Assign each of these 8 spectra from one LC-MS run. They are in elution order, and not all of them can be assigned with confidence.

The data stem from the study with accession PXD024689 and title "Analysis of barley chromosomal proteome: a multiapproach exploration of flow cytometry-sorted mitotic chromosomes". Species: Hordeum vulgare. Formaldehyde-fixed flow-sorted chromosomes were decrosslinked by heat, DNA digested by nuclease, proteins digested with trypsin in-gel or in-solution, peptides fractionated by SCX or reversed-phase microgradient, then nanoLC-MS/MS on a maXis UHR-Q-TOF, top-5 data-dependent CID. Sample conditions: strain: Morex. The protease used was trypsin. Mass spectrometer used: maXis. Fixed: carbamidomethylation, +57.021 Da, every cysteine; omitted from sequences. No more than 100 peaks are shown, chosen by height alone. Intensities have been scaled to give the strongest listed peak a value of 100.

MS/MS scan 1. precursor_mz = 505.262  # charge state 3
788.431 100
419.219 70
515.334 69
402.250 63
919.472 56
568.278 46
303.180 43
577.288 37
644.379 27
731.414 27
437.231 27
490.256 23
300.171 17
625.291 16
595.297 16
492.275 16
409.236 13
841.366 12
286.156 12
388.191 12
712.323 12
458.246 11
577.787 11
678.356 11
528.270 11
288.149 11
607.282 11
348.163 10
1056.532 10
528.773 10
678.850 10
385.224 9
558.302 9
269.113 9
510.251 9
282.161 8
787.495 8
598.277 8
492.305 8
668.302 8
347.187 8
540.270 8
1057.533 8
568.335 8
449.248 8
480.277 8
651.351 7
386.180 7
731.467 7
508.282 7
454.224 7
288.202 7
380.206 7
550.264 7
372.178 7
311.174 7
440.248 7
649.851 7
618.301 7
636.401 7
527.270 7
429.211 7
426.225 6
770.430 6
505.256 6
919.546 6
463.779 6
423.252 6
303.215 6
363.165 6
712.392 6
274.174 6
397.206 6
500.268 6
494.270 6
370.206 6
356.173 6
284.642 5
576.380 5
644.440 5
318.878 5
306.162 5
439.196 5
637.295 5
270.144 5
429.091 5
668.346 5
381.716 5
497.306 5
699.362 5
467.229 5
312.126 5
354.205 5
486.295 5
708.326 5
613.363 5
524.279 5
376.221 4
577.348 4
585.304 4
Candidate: SAGGGKHMGSELVQR [confident]
Fragment assignments: [(303.18, "y2"), (402.25, "y3"), (515.33, "y4"), (644.38, "y5"), (731.41, "y6"), (788.43, "y7"), (919.47, "y8"), (1056.53, "y9"), (649.85, "y12++"), (678.36, "y13++"), (458.25, "b6"), (595.30, "b7"), (286.16, "y2-NH3"), (385.22, "y3-NH3"), (770.43, "y7-H2O"), (577.29, "b7-H2O"), (708.33, "b8-H2O"), (300.17, "internal GGGK"), (380.21, "internal GGKH"), (397.21, "internal KHM"), (454.22, "internal GKHM"), (1057.53, "y9 M+1")]

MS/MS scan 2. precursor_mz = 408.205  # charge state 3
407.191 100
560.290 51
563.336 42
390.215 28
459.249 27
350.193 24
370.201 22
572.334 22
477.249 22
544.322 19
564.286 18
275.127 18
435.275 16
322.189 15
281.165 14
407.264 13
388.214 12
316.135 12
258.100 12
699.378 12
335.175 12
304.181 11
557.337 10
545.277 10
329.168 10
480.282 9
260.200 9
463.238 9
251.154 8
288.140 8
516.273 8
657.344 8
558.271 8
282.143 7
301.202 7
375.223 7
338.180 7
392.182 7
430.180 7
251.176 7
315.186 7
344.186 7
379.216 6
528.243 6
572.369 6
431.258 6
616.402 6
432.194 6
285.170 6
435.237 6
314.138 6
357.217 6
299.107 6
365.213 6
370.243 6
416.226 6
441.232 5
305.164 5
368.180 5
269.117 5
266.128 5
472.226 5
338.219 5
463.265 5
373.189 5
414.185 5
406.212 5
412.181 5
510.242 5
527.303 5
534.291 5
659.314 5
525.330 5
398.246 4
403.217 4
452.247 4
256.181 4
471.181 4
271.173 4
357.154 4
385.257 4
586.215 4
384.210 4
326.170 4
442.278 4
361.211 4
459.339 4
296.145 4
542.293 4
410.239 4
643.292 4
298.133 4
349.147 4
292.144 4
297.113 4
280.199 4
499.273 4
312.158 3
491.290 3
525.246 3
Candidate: TKWENSSWGK [probable]
Fragment assignments: [(390.22, "y3"), (477.25, "y4"), (564.29, "y5"), (416.23, "b3"), (545.28, "b4"), (659.31, "b5"), (510.24, "b8++"), (373.19, "y3-NH3"), (528.24, "b4-NH3")]

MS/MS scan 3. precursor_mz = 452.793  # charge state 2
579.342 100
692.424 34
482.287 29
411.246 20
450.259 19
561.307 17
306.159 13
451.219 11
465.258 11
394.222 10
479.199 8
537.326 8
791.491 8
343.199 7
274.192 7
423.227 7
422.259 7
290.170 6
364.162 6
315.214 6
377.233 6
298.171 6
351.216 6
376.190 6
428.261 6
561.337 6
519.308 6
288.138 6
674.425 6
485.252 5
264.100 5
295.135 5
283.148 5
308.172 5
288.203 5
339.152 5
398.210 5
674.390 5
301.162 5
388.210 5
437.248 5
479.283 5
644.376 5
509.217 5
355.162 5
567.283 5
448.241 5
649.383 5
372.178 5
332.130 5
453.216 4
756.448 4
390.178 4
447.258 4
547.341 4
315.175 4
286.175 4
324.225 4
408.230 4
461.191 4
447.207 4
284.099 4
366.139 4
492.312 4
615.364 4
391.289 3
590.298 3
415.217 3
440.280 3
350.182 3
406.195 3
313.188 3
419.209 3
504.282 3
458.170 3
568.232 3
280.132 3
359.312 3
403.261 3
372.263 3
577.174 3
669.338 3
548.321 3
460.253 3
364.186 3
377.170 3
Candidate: IVLPAHVR [confident]
Fragment assignments: [(274.19, "y2"), (411.25, "y3"), (482.29, "y4"), (579.34, "y5"), (290.17, "y5++"), (692.42, "y6"), (791.49, "y7"), (394.22, "y3-NH3"), (465.26, "y4-NH3"), (306.16, "internal PAH"), (308.17, "internal AHV")]

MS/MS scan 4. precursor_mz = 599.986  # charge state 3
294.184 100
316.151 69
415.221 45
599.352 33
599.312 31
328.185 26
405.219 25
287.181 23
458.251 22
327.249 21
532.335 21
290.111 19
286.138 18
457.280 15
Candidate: SVEVVKVTEEM[+15.9949]KEFK [possible]
Fragment assignments: [(294.18, "y2"), (316.15, "b3"), (415.22, "b4"), (405.22, "y3-H2O"), (328.19, "internal VEV")]

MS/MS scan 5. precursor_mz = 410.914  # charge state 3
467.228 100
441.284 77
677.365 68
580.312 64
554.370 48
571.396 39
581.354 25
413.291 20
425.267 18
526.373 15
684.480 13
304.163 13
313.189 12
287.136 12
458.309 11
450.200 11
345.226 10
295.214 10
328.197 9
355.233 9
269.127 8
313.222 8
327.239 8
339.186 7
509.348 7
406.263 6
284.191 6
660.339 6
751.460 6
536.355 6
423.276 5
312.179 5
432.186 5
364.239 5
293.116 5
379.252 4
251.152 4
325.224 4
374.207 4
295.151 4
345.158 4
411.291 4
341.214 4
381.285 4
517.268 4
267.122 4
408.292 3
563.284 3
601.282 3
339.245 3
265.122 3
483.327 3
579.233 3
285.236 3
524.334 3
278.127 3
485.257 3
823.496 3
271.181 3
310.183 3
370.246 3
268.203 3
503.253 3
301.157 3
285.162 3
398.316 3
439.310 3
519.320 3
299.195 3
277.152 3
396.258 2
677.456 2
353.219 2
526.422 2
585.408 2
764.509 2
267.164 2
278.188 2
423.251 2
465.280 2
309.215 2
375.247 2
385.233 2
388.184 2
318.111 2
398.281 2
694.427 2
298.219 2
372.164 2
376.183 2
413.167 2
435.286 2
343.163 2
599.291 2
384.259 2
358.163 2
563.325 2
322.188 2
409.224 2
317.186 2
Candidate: IKIQAPELYR [likely] or IKIQAPLEYR [unlikely]
Two adjacent residues could be the other way round.
Fragment assignments, assuming the first: [(580.31, "y4"), (677.37, "y5"), (339.19, "y5++"), (483.33, "b4"), (554.37, "b5"), (563.28, "y4-NH3"), (660.34, "y5-NH3"), (536.36, "b5-H2O"), (526.37, "a5"), (313.19, "internal IQA"), (370.25, "internal KIQ"), (441.28, "internal KIQA"), (503.25, "internal PELY")]

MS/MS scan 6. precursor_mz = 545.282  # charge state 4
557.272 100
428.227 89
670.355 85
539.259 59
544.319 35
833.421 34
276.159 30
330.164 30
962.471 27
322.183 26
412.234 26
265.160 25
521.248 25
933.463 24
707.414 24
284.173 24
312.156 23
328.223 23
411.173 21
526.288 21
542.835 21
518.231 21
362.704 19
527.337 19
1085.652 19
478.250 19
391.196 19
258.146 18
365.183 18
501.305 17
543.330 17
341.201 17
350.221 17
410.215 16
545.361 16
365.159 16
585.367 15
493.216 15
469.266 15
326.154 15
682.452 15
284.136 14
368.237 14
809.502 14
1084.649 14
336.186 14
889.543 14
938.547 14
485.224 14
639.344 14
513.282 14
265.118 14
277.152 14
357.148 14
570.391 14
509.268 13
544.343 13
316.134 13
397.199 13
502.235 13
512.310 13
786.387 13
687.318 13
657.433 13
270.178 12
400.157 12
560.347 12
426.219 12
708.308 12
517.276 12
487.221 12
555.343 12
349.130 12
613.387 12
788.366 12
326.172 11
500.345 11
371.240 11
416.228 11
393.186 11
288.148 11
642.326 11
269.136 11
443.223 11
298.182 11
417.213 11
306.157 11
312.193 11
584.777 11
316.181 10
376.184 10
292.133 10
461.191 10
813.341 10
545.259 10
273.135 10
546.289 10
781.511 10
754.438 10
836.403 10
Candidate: AIPKWETSGFVEYIESGHK [probable]
Fragment assignments: [(284.17, "y2"), (428.23, "y4"), (557.27, "y5"), (670.36, "y6"), (833.42, "y7"), (417.21, "y7++"), (962.47, "y8"), (410.22, "y4-H2O"), (539.26, "y5-H2O"), (292.13, "internal SGF"), (412.23, "internal PKW"), (642.33, "internal PKWET")]

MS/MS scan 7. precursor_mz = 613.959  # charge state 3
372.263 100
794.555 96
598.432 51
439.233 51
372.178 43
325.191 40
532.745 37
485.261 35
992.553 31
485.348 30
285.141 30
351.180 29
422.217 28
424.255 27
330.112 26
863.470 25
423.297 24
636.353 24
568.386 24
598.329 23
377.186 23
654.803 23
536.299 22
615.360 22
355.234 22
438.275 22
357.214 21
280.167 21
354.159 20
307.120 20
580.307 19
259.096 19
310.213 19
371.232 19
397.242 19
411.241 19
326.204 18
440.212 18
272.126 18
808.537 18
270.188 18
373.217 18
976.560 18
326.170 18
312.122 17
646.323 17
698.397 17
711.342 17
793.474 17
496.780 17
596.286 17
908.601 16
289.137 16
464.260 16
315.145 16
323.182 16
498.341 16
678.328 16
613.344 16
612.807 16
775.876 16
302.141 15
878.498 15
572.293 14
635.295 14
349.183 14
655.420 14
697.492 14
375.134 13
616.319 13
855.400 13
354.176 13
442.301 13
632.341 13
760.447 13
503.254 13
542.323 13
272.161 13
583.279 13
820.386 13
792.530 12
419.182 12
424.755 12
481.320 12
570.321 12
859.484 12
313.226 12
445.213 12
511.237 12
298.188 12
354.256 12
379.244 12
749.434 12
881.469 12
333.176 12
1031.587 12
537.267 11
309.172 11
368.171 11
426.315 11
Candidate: GHGVWHFDQMLLEEAA [probable]
Fragment assignments: [(419.18, "y4"), (351.18, "b4"), (537.27, "b5"), (532.75, "b9++"), (654.80, "b11++"), (711.34, "b12++"), (775.88, "b13++"), (272.13, "y3-H2O"), (333.18, "b4-H2O")]
Probable co-eluting peptide: LLSGVTIAHGGVIPNINPVLLPKK (4+), giving b4 371.23, y3 372.26, y4 485.35, y5 598.43, y7 794.56, y8 908.60

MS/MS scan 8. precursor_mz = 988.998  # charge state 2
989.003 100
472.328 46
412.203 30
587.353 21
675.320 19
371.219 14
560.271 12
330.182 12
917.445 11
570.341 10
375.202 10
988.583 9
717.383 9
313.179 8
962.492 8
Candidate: TPDVFDNKYYFDLIAR [probable]
Fragment assignments: [(472.33, "y4"), (587.35, "y5"), (560.27, "b5"), (917.45, "b8"), (717.38, "y6-NH3")]